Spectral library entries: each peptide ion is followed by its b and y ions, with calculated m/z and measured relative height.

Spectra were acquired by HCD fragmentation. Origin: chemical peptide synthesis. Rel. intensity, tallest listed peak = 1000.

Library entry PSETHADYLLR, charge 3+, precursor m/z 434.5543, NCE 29
602.801 → 1000 (y10²⁺)
750.414 → 820 (y6)
679.377 → 580 (y5)
444.240 → 570 (y7²⁺)
564.350 → 530 (y4)
494.764 → 400 (y8²⁺)
276.624 → 300 (b5²⁺)
175.119 → 280 (y1)
887.473 → 190 (y7)
369.656 → 180 (b7²⁺)
288.203 → 140 (y2)
401.287 → 140 (y3)
988.521 → 110 (y8)
559.285 → 90 (y9²⁺)
185.092 → 80 (b2)
552.241 → 60 (b5)
415.182 → 50 (b4)
312.143 → 30 (b6²⁺)
738.305 → 20 (b7)

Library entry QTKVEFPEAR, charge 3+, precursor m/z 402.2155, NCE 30
472.251 → 1000 (y4)
236.629 → 450 (y4²⁺)
246.156 → 440 (y2)
375.199 → 300 (y3)
175.119 → 160 (y1)
619.320 → 150 (y5)
748.362 → 100 (y6)
586.320 → 70 (b5)
847.431 → 50 (y7)
230.114 → 20 (b2)
293.663 → 20 (b5²⁺)
310.164 → 20 (y5²⁺)
457.277 → 20 (b4)
733.388 → 20 (b6)
538.790 → 10 (y9²⁺)

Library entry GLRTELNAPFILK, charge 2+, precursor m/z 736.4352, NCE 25
1212.674 → 1000 (b11)
1099.589 → 930 (b10)
260.197 → 870 (y2)
855.468 → 810 (b8)
550.298 → 770 (b10²⁺)
606.840 → 720 (b11²⁺)
1325.758 → 570 (b12)
147.113 → 510 (y1)
617.402 → 460 (y5)
663.382 → 270 (b12²⁺)
476.764 → 230 (b9²⁺)
557.304 → 230 (b5)
373.281 → 220 (y3)
784.431 → 210 (b7)
1145.656 → 140 (y10)
428.238 → 130 (b8²⁺)
915.566 → 120 (y8)
688.439 → 60 (y6)
327.214 → 50 (b3)
802.482 → 50 (y7)

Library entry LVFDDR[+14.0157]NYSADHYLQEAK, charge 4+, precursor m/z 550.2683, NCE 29
662.638 → 1000 (y16³⁺)
695.661 → 240 (y17³⁺)
575.274 → 190 (y14³⁺)
218.150 → 150 (y2)
213.160 → 140 (b2)
444.732 → 90 (y7²⁺)
751.398 → 90 (y6)
588.335 → 70 (y5)
613.615 → 70 (y15³⁺)
147.113 → 60 (y1)
347.193 → 20 (y3)
475.251 → 20 (y4)
502.246 → 20 (y8²⁺)
536.930 → 20 (y13³⁺)
888.457 → 20 (y7)
537.764 → 10 (y9²⁺)
581.280 → 10 (y10²⁺)
862.405 → 10 (y14²⁺)
919.919 → 10 (y15²⁺)
1003.484 → 10 (y8)
1074.521 → 10 (y9)

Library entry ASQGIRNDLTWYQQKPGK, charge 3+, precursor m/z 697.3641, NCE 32
301.187 → 1000 (y3)
848.462 → 680 (y7)
842.411 → 610 (b8)
1056.543 → 610 (b10)
685.399 → 310 (y6)
955.496 → 300 (b9)
429.282 → 280 (y4)
1034.542 → 250 (y8)
557.341 → 220 (y5)
1242.623 → 190 (b11)
204.134 → 170 (y2)
424.735 → 160 (y7²⁺)
421.709 → 130 (b8²⁺)
517.775 → 130 (y8²⁺)
902.479 → 130 (y15²⁺)
147.113 → 110 (y1)
159.076 → 110 (b2)
1135.589 → 100 (y9)
528.775 → 90 (b10²⁺)
568.298 → 70 (y9²⁺)
966.508 → 70 (y16²⁺)
344.156 → 60 (b4)
1405.686 → 60 (b12)
1533.745 → 30 (b13)
287.135 → 20 (b3)
343.203 → 20 (y6²⁺)
478.251 → 20 (b9²⁺)
621.815 → 20 (b11²⁺)
624.840 → 20 (y10²⁺)
727.385 → 20 (b7)
817.426 → 20 (y13²⁺)
873.968 → 20 (y14²⁺)
1010.024 → 20 (y17²⁺)
457.241 → 10 (b5)
703.347 → 10 (b12²⁺)
943.979 → 10 (b16²⁺)